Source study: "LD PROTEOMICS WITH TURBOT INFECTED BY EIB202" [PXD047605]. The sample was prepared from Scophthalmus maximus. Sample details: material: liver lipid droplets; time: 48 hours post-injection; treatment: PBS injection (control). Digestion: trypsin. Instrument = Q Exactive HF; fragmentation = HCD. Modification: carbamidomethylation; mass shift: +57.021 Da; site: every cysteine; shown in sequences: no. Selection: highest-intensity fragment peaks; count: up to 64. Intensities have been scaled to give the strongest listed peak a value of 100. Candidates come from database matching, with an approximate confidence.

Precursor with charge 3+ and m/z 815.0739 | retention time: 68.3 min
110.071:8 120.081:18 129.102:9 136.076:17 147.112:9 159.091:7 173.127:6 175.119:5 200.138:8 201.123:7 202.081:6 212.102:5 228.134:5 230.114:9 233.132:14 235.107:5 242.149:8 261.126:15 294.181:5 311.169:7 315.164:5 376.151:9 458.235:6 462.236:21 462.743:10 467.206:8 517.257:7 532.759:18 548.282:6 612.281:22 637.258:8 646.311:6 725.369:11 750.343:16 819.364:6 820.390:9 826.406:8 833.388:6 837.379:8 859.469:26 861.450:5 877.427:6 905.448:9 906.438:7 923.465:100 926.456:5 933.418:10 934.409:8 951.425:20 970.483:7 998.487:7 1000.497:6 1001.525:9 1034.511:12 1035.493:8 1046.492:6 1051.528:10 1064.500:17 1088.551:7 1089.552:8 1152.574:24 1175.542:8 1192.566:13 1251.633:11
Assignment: M[+15.9949]LDFGGLSNLQVTQPTIGM[+15.9949]NFK
Est. probability: 0.99
Monoisotopic mass: 2442.1923 Da
Mass error: +3.1 ppm
Matched intensity: 75%
Bonds covered: 16 of 21
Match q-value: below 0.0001
Ion assignments:
ion	m/z
y1	147.112
y2	294.181
y5	612.281
y6	725.369
y7	826.406
y8	923.465
y8^2	462.236
y9	1051.528
y10	1152.574
y11	1251.633
y19^2	1034.511
b2	261.126
b3	376.151
b6	637.258
b7	750.343
b8	837.379
b9	951.425
b10	1064.500
b11	1192.566
y1-18	129.102
y5-64	548.282
y8-64	859.469
y8-18	905.448
y8-17	906.438
y9-18^2	517.257
b8-18	819.364
b9-18	933.418
b9-17	934.409
b10-18	1046.492
b11-17	1175.542
a2	233.132
internal-LS-28	173.127
internal-NL-28	200.138
internal-LS	201.123
internal-SN	202.081
internal-TQ-18	212.102
internal-NL	228.134
internal-TQ	230.114
internal-LQ	242.149
internal-LSN	315.164
F immonium	120.081